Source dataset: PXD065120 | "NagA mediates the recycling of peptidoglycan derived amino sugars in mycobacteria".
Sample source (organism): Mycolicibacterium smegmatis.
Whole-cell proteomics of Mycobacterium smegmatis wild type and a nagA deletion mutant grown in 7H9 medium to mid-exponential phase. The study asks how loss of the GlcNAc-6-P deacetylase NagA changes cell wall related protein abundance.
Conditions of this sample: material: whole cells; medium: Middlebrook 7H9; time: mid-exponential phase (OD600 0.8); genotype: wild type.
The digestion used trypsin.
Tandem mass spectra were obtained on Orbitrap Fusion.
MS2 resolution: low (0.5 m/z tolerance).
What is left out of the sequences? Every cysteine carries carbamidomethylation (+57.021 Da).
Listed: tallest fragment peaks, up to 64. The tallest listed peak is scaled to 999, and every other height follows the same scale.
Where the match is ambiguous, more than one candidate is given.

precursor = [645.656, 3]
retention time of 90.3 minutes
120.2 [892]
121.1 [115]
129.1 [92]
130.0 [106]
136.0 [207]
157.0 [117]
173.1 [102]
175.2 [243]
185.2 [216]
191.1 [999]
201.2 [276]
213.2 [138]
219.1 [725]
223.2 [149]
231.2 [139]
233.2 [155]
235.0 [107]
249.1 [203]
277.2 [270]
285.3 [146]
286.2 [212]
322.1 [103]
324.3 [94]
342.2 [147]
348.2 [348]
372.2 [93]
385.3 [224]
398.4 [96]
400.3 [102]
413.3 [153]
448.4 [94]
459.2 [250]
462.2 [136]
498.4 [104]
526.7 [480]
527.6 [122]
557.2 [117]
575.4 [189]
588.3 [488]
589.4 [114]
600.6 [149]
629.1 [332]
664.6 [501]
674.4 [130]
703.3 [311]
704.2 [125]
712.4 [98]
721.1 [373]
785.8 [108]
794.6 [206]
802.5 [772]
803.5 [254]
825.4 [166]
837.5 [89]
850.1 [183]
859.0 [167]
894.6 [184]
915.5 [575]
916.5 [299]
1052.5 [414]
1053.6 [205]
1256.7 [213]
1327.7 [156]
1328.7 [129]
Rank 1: FAEFLAGFHIVDEHFR
Confidence: high, 99%
Modifications: none
Molecular formula: C93H127N23O23
Calculated mass: 1933.9475 Da
Intensity explained: 70%
Protein match: Glucose-6-phosphate isomerase (pgi, A0R3N9)
Taxon: Mycolicibacterium smegmatis
Measured neutral mass: 1933.946 Da
Order not shown by the fragments: none
Explained peaks:
120.2 [892] Imm-F
121.1 [115] ?
129.1 [92] ?
130.0 [106] ?
136.0 [207] ?
157.0 [117] ?
173.1 [102] ?
175.2 [243] y1
185.2 [216] ?
191.1 [999] a2
201.2 [276] b2-H2O
213.2 [138] ?
219.1 [725] b2
223.2 [149] ?
231.2 [139] ?
233.2 [155] ?
235.0 [107] ?
249.1 [203] ?
277.2 [270] ?
285.3 [146] ?
286.2 [212] ?
322.1 [103] y2
324.3 [94] ?
342.2 [147] ?
348.2 [348] b3
372.2 [93] ?
385.3 [224] ?
398.4 [96] ?
400.3 [102] ?
413.3 [153] ?
448.4 [94] ?
459.2 [250] y3
462.2 [136] ?
498.4 [104] ?
526.7 [480] y8(2+)
527.6 [122] ?
557.2 [117] ?
575.4 [189] ?
588.3 [488] y4
589.4 [114] y4 iso1
600.6 [149] y9(2+)
629.1 [332] y10(2+)
664.6 [501] y11(2+)
674.4 [130] b12(2+)
703.3 [311] y5
704.2 [125] y5 iso1
712.4 [98] ?
721.1 [373] y12(2+)
785.8 [108] ?
794.6 [206] y13(2+)
802.5 [772] y6
803.5 [254] y6 iso1
825.4 [166] ?
837.5 [89] ?
850.1 [183] y14-H2O(2+)
859.0 [167] y14(2+)
894.6 [184] y15(2+)
915.5 [575] y7
916.5 [299] y7 iso1
1052.5 [414] y8
1053.6 [205] y8 iso1
1256.7 [213] y10
1327.7 [156] y11
1328.7 [129] y11 iso1